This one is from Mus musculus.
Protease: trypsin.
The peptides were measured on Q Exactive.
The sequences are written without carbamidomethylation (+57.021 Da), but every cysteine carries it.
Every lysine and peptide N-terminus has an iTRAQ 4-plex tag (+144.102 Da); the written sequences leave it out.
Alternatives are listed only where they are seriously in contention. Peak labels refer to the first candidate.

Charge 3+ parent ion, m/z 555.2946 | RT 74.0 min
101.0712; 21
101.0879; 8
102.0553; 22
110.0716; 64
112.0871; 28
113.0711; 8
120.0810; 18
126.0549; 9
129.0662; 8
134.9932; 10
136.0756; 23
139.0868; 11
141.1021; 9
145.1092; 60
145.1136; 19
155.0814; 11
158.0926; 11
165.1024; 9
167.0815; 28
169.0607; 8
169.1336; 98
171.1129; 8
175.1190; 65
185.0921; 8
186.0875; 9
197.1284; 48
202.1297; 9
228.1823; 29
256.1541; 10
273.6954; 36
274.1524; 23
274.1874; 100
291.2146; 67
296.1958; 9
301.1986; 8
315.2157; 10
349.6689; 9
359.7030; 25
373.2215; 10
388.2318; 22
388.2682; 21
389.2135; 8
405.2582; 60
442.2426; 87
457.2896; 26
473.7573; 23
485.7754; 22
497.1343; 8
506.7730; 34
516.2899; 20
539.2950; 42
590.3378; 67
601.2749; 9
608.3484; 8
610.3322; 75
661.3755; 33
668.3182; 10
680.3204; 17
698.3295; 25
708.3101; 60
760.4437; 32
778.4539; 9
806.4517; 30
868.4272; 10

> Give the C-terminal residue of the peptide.
Lysine, symbol K.

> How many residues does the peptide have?
Length: 13 residues.

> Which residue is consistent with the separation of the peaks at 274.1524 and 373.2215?
Gap of 99.0691 observed, consistent with residue mass 99.0684 for valine (V).

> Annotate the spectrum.
291.2146  y1
405.2582  y2
590.3378  y4
661.3755  y5
760.4437  y6
274.1524  b1
373.2215  b2
708.3101  b5
274.1874  y1-NH3
388.2318  y2-NH3
516.2899  y3-NH3
442.2426  b3-H3PO4
539.2950  b4-H3PO4
610.3322  b5-H3PO4
806.4517  b7-H3PO4
129.0662  internal AG
158.0926  internal GQ-CO
169.1336  internal PV-CO
171.1129  internal VA
186.0875  internal GQ
197.1284  internal PV
296.1958  internal PVV
101.0712  immonium Q
102.0553  immonium E
145.1092  intact tag

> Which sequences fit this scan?
EVS(+79.97)PAPVVAGQNK (0.99)

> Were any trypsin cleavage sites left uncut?
Count: 0.

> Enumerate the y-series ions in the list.
y1, y2, y4, y5 and y6.